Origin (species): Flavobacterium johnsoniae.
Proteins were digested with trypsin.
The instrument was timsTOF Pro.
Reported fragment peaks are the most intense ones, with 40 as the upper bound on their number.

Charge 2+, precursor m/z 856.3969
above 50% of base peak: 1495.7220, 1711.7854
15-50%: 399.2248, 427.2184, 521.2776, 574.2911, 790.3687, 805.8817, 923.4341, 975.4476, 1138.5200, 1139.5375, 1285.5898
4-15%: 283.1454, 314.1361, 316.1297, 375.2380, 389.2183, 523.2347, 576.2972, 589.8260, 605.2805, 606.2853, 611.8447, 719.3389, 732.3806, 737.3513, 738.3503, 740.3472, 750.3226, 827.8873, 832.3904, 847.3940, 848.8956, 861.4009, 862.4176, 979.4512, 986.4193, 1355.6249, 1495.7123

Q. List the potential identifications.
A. TDPIFYNAGQTDANGK 99%

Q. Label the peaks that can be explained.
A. y4 389.2183 | y6 605.2805 | y8 790.3687 | y9 861.4009 | y10 975.4476 | y11 1138.5200 | y12 1285.5898 | y14 1495.7220 | y15^2 805.8817 | b3 314.1361 | b4 427.2184 | b5 574.2911 | b6 737.3513 | b9 979.4512 | b6-H2O 719.3389 | a4 399.2248 | precursor-H2O^2 847.3940 | precursor 1711.7854 | PIFY internal 521.2776

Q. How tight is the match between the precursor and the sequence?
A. The mass error is -3.3 ppm, as the calculated m/z is 856.3997.